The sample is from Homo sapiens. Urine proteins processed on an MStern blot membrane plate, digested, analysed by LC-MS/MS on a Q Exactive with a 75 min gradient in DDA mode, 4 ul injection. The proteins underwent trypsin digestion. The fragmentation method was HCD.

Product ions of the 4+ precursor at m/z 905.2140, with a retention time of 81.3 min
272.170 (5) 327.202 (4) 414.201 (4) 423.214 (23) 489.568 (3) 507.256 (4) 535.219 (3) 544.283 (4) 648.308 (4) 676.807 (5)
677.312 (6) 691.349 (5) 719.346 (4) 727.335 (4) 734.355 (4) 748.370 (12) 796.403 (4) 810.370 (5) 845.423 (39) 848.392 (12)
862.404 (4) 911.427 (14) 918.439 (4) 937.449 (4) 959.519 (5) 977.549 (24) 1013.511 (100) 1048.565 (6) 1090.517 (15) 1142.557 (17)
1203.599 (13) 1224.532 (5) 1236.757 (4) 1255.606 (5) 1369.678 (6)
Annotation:
mz,ion
272.17,y2
327.20,int LVN
423.21,y8++
507.26,y10++
535.22,b5
544.28,y5
676.81,b12++
677.31,b12++ isotope
691.35,y6
748.37,y7
810.37,b7
845.42,y8
911.43,b8
918.44,b17++
1013.51,y10
1142.56,y11
1224.53,b11
1369.68,y13
Call: AYANDKFTPSEQVEGVVVTLVNLEPAPGFSANPR at M+1
Match probability: 0.90
Mods: none | Calculated monoisotopic mass: 3615.8209 Da | Protein match: Cartilage intermediate layer protein 2 (CILP2, Q8IUL8) | Protein positions: 743-776 | Neutral mass: 3616.827 Da (M+1 peak) | Order taken from the database: A1-D5, K6-F7, P9-E11, V13-V17, V18-V21, N22-L23, P25-A26, S30-N32, P33-R34